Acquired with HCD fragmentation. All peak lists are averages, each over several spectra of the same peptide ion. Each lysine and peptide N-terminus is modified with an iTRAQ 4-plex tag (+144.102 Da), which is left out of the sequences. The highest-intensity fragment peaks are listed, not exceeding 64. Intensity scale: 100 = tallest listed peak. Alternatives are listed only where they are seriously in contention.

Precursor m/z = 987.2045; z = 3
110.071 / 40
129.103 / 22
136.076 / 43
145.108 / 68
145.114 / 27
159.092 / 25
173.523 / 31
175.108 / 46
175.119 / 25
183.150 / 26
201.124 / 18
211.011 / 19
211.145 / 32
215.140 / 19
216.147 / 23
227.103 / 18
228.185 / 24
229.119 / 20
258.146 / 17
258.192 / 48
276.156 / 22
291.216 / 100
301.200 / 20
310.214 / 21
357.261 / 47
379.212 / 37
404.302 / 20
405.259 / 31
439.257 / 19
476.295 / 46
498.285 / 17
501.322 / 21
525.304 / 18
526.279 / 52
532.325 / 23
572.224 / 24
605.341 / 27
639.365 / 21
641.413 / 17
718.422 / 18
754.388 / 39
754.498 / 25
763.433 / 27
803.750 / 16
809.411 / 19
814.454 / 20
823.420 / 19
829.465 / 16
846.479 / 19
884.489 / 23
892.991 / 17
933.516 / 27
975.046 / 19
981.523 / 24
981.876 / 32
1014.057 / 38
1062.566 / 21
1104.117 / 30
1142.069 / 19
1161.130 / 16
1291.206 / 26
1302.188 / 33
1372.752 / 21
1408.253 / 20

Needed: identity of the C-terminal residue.
K, that is, lysine.

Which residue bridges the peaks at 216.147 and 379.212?
Delta = 163.065; match: tyrosine (Y) (residue mass 163.063).

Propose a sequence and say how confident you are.
AYFLDGSLLKETGTLESQLEANK
Match confidence: near certain, 99%
Also possible: n/a

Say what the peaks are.
136.08,Y immonium
145.11,whole tag
201.12,int. SL
215.14,int. TL
216.15,b1
229.12,int. LD
258.15,int. GSL
291.22,y1
379.21,b2
405.26,y2
476.30,y3
498.29,a3
526.28,b3
605.34,y4
639.37,b4
718.42,y5
754.39,b5
763.43,b11²⁺
829.47,y6-NH3
846.48,y6
884.49,b14-NH3²⁺
892.99,b14²⁺
933.52,y7
975.05,y15²⁺
981.52,precursor-NH3³⁺
1014.06,b16²⁺
1062.57,y8
1161.13,y19²⁺
1291.21,y21²⁺
1372.75,y22²⁺